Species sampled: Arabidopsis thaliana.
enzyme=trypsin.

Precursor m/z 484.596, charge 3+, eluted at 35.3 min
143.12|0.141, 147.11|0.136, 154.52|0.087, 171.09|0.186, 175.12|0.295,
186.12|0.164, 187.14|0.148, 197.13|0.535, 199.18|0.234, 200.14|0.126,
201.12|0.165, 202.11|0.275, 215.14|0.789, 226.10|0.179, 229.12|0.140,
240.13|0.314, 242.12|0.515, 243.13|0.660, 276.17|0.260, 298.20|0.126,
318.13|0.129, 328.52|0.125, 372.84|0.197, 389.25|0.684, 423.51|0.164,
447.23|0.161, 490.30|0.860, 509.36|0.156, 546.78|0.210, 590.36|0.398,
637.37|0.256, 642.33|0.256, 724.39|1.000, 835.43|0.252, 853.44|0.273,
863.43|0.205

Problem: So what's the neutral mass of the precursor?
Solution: 1450.766 Da, found by subtracting 1.00728 from the m/z and multiplying the difference by 3.

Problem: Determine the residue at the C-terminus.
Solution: Arginine, written R.

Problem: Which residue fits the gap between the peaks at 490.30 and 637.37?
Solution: It works out to 147.07, which fits phenylalanine (F) (residue mass 147.07).

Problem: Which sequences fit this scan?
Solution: EIVEKESFTLTR, probability 99%

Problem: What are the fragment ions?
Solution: y(1) (175.12); y(3)-H2O²⁺ (186.12); internal VE-CO (201.12); a(2) (215.14); internal VE (229.12); y(2) (276.17); y(3) (389.25); y(4) (490.30); y(9)-H2O²⁺ (546.78); y(5) (637.37); y(6) (724.39); y(7)-H2O (835.43); y(7) (853.44)

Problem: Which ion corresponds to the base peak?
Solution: Peak at m/z 724.39, assigned y(6): the last 6 residues (SFTLTR), charge 1+.

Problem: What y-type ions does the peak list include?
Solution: y1, y2, y3, y4, y5, y6 and y7.

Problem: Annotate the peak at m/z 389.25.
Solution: The signal at m/z 389.25 corresponds to y(3), namely the last 3 residues (LTR), charge 1+.